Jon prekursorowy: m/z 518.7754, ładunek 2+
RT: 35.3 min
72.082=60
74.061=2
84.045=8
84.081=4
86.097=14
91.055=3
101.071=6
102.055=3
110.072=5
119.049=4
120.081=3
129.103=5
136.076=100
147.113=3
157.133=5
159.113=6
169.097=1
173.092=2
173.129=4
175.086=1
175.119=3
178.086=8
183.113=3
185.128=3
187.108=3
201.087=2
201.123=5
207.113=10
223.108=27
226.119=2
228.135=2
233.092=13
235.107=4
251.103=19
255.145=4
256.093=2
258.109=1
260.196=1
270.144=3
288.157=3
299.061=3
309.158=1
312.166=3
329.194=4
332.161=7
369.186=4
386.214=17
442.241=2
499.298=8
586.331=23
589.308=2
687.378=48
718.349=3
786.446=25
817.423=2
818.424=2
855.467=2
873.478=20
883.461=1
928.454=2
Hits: {"YSVTSLGGPR": "99%"}
PTMs: none
Elemental formula: C45H73N13O15
Monoisotopic mass: 1035.5349 Da
Share of listed intensity explained: 81%
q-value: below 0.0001
Measured neutral mass: 1035.536 Da
Order not fixed by the main ion series: G8-P9
Labelled peaks: 175.119 [y1], 329.194 [y3], 386.214 [y4], 499.298 [y5], 586.331 [y6], 687.378 [y7], 786.446 [y8], 873.478 [y9], 251.103 [b2], 255.145 [y2-17], 312.166 [y3-17], 369.186 [y4-17], 855.467 [y9-18], 233.092 [b2-18], 332.161 [b3-18], 223.108 [a2], 159.113 [internal-SV-28], 169.097 [internal-SV-18], 173.129 [internal-VT-28], 183.113 [internal-VT-18], 187.108 [internal-SV], 201.123 [internal-VT], 228.135 [internal-LGG], 270.144 [internal-SVT-18], 288.157 [internal-SVT], 72.082 [imm. V], 74.061 [imm. T], 86.097 [imm. L/I], 136.076 [imm. Y]
Probably co-isolated: YAEGSVQVEFGHTK, 3+, precursor 517.92. Ions: 147.113 [y1], 235.107 [b2], 442.241 [y4], 589.308 [y5], 718.349 [y6], 817.423 [y7]

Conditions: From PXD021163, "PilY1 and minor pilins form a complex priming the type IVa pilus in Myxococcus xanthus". The sample material stems from Myxococcus xanthus DK 1622. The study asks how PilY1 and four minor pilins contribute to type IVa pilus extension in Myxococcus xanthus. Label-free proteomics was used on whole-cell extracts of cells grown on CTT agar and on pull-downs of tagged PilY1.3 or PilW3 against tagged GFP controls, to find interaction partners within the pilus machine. Conditions of this sample: strain: DK1622 derivative. Protease used: trypsin. The instrument used was Q Exactive.